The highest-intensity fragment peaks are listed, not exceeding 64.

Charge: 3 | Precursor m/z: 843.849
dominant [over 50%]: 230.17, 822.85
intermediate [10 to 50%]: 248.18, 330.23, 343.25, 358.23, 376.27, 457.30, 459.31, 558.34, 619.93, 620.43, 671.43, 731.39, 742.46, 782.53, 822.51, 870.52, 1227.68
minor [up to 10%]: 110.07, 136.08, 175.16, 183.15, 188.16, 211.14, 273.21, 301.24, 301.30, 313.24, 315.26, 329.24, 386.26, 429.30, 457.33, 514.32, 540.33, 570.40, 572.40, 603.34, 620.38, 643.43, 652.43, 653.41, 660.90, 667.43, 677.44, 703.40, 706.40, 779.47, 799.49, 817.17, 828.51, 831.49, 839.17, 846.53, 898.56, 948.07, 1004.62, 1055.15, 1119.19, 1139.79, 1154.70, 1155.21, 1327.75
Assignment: [TMT6plex]-QVTIAQLEDVK[TMT6plex]PLLM[Oxidation]K[TMT6plex] 0.99
Elemental formula: C106[13C]12H204N23[15N]3O31S
Monoisotopic mass: 2528.5220 Da
Intensity explained: 62%
Measured neutral mass: 2528.525 Da
Fragment matches: {"230.17": "whole tag", "330.23": "a1", "358.23": "b1", "376.27": "y1", "429.30": "a2", "457.30": "b2", "459.31": "y2-CH4SO", "540.33": "b3-H2O", "558.34": "b3", "572.40": "y3-CH4SO", "643.43": "a4", "653.41": "b4-H2O", "671.43": "b4", "742.46": "b5", "782.53": "y5-CH4SO", "822.51": "p-CH4SO³⁺", "822.85": "p-CH4SO³⁺ isotope", "846.53": "y5", "870.52": "b6", "1139.79": "y6-CH4SO", "1227.68": "b9"}

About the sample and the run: enzyme=trypsin.